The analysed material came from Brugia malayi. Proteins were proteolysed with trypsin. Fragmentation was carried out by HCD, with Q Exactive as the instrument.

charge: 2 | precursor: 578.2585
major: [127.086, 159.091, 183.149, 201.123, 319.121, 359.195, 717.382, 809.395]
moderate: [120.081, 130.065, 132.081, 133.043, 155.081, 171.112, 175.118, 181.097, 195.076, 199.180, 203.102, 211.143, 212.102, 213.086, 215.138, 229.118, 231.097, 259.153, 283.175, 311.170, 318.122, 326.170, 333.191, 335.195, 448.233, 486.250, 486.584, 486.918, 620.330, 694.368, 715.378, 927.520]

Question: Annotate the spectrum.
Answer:
175.12 y1 +R
448.23 y3 +IC[Carbamidomethyl]
694.37 y5 +FV
809.40 y6 +D
318.12 y2-17
133.04 a1
319.12 a2
120.08 imm F
159.09 imm W

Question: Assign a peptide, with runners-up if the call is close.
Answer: C[Carbamidomethyl]WDFVIC[Carbamidomethyl]R
Confidence: 99%
Close rivals: nothing close

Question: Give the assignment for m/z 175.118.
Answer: m/z: 175.118 | Ion: y1 | Description: the last residue (R), charge 1+